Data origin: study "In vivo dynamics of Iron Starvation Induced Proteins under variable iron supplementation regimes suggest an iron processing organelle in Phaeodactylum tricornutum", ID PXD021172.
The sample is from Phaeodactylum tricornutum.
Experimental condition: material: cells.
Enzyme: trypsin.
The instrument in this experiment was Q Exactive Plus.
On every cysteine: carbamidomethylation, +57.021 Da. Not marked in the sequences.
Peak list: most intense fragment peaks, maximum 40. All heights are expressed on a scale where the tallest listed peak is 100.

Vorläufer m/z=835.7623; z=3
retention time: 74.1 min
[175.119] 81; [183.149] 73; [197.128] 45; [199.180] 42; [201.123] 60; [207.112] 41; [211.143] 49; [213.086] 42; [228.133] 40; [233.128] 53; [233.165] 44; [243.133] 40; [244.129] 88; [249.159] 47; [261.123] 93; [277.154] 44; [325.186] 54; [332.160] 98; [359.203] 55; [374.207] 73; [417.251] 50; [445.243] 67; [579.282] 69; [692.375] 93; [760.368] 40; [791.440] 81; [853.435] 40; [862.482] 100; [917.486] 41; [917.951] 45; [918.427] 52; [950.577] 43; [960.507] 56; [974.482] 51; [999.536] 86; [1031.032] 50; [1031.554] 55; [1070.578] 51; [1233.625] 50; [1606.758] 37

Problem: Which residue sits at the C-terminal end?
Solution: That is arginine (R).

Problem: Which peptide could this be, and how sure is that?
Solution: APYLILEVDEEYAHAVIGYPSR
ID confidence: 99%
Not ruled out: none close

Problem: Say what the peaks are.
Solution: 175.119 = y1 | 233.128 = internal-PY-CO | 243.133 = internal-LE | 249.159 = internal-YL-CO | 261.123 = internal-PY | 277.154 = internal-YL | 332.160 = b3 | 359.203 = y3 | 374.207 = internal-PYL | 417.251 = a4 | 445.243 = b4 | 579.282 = y5 | 692.375 = y6 | 791.440 = y7 | 862.482 = y8 | 917.951 = y16++ | 974.482 = y17++ | 999.536 = y9 | 1031.032 = y18++ | 1070.578 = y10 | 1233.625 = y11 | 1606.758 = y14

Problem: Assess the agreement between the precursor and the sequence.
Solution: Calculated m/z: 835.7602; error: +2.5 ppm.

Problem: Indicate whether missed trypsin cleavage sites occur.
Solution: No missed sites.